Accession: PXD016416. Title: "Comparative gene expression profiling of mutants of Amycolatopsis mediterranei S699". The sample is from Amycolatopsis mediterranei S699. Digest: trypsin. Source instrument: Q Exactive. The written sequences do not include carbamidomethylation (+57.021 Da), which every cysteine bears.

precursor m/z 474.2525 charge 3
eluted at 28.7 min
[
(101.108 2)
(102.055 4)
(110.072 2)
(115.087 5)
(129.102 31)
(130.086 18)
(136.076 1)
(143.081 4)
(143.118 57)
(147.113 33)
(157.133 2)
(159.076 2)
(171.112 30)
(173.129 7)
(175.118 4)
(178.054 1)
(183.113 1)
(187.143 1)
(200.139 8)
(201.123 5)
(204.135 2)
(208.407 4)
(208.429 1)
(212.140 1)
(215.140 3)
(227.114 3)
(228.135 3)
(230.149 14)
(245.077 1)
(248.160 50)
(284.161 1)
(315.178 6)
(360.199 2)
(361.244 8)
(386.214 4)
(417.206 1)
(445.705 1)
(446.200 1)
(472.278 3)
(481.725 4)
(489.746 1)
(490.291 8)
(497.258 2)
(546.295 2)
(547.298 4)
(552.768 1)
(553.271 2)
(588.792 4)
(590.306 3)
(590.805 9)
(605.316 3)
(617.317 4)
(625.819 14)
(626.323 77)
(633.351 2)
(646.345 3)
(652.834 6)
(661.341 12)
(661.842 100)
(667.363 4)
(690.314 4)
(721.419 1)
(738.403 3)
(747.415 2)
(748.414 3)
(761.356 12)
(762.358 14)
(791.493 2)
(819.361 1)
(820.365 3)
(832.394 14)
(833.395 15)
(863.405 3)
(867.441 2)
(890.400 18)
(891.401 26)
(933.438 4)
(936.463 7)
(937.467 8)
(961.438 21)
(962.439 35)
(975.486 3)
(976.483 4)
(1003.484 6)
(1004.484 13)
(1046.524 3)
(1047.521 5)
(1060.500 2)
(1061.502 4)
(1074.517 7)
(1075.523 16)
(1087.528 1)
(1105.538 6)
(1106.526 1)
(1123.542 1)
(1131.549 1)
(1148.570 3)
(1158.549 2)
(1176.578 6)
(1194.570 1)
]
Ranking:
- VAASRPYADEITK [confident]
Chemical formula: C62H101N17O21
Calculated mass: 1419.7358 Da
Mass error: -0.1 ppm
Intensity explained: 37%
Bonds covered: 9 of 12
Protein match: ATP synthase gamma chain (atpG, A0A9R0P518)
Location: 40-52
Protein's organism: Amycolatopsis mediterranei
Neutral mass: 1419.736 Da
Annotated peaks:
y1 147.11
y2 248.16
y3 361.24
y4 490.29
y5 605.32
y8 936.46
y10 2+ 590.31
y11 2+ 625.82
y12 2+ 661.34
b2 171.11
b10 1060.50
y1-H2O 129.10
y1-NH3 130.09
y2-H2O 230.15
y4-H2O 472.28
y11-NH3 2+ 617.32
y12-NH3 2+ 652.83
a2 143.12
ASR internal 315.18
AASR internal 386.21
K immonium 101.11
E immonium 102.06
Y immonium 136.08
y8 13C 937.47